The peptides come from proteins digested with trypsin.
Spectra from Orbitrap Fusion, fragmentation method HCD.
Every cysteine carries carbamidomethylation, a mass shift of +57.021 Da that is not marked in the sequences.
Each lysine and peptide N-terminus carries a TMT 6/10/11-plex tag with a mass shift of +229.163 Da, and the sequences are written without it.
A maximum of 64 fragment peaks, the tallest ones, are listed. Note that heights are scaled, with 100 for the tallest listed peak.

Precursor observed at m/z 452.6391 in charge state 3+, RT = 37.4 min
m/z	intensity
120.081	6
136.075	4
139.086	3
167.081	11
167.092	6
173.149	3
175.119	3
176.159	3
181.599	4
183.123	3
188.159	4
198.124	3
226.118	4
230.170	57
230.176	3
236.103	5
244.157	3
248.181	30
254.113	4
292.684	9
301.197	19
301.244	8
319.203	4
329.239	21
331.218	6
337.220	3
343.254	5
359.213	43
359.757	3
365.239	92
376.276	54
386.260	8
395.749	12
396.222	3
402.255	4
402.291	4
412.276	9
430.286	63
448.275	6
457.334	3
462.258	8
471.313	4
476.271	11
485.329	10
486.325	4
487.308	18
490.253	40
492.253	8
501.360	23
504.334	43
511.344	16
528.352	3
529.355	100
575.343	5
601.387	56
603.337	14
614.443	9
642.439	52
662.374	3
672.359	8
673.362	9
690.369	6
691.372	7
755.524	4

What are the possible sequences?
#1 VTVILPQK (99%)

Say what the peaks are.
198.124 = internal PQ-CO; 226.118 = internal PQ; 230.170 = whole tag; 244.157 = y2-NH3 2+; 292.684 = y3-NH3 2+; 301.197 = y3 2+; 301.244 = a1; 329.239 = b1; 376.276 = y1; 402.291 = a2; 412.276 = b2-H2O; 430.286 = b2; 486.325 = y2-H2O; 487.308 = y2-NH3; 501.360 = a3; 504.334 = y2; 511.344 = b3-H2O; 529.355 = b3; 601.387 = y3; 614.443 = a4; 642.439 = b4; 755.524 = b5

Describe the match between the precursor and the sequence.
The expected m/z is 452.6391, making the error +0.1 ppm.

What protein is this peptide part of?
Reelin (Reln, P58751), residues 996 to 1003.

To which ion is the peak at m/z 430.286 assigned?
m/z 430.286 is due to b2, that is, the first 2 residues (VT), charge 1+.

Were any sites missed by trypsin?
None present.